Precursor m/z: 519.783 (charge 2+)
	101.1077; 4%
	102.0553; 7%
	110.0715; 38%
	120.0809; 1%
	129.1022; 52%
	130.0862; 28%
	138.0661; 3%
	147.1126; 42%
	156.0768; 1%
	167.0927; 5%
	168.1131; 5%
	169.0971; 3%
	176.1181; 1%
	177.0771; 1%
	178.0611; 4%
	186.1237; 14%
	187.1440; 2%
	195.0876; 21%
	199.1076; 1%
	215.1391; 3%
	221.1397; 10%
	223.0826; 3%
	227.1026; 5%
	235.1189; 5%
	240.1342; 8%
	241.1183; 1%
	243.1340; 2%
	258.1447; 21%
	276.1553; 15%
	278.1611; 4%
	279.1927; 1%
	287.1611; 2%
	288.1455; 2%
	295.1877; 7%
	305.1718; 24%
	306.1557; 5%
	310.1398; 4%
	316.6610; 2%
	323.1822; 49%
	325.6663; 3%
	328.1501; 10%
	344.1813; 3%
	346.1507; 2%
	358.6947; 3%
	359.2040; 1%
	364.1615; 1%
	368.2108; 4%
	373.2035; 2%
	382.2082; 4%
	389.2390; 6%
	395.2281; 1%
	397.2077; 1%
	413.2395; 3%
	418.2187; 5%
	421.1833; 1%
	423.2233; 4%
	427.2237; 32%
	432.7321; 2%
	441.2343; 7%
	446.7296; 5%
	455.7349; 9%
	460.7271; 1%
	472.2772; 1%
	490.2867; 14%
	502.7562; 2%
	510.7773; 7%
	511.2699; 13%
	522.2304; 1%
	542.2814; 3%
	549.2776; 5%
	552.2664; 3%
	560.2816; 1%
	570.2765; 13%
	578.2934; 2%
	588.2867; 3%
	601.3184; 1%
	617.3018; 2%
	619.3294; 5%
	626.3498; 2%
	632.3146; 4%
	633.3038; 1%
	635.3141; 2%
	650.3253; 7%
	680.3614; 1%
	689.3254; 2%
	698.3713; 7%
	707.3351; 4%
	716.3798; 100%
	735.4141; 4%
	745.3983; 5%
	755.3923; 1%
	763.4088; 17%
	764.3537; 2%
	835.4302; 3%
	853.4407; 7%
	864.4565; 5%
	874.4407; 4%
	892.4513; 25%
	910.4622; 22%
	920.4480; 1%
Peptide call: KGHPETLEK
Probability: 0.99
Monoisotopic mass: 1037.5506 Da; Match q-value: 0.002; From protein: Myoglobin (MB, P02144); Residues: 35-43; Taxon: Homo sapiens; Termini: one end was not made by the enzyme
Annotated peaks:
716.3798 → y6
129.1022 → y1-H2O
323.1822 → b3
147.1126 → y1
110.0715 → immonium H
427.2237 → y7²⁺
130.0862 → y1-NH3
892.4513 → b8
305.1718 → b3-H2O
910.4622 → y8
258.1447 → y2-H2O
195.0876 → int. GH
763.4088 → b7
276.1553 → y2
186.1237 → b2
490.2867 → y4
570.2765 → int. PETLE
511.2699 → precursor-NH3²⁺
328.1501 → int. PET
455.7349 → y8²⁺
441.2343 → int. PETL
510.7773 → precursor-H2O²⁺
295.1877 → a3
853.4407 → y7
698.3713 → y6-H2O
650.3253 → b6
102.0553 → immonium E
389.2390 → y3
168.1131 → b2-H2O
418.2187 → y7-H2O²⁺
446.7296 → b8²⁺
227.1026 → int. PE
306.1557 → b3-NH3
745.3983 → b7-H2O
549.2776 → b5
167.0927 → int. GH-CO
619.3294 → y5
864.4565 → a8
235.1189 → int. HP
632.3146 → b6-H2O
735.4141 → a7
874.4407 → b8-H2O
382.2082 → b7²⁺
310.1398 → int. PET-H2O
101.1077 → a1
169.0971 → b2-NH3
835.4302 → y7-H2O
215.1391 → int. TL
358.6947 → y6²⁺
344.1813 → int. ETL
325.6663 → b6²⁺
373.2035 → b7-H2O²⁺
346.1507 → int. HPE-H2O
187.1440 → int. TL-CO
316.6610 → b6-H2O²⁺
243.1340 → int. LE
421.1833 → int. GHPE
633.3038 → b6-NH3
472.2772 → y4-H2O
199.1076 → int. PE-CO
601.3184 → y5-H2O
364.1615 → int. HPE

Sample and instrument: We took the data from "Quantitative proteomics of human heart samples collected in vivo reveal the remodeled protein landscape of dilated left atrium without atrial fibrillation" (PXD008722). The sample material stems from Homo sapiens. Recorded for this sample: material: right atrium biopsy; clinical group: mitral valve regurgitation; fraction: 10. Digestion enzyme: trypsin. Acquisition details: instrument Q Exactive, fragmentation HCD.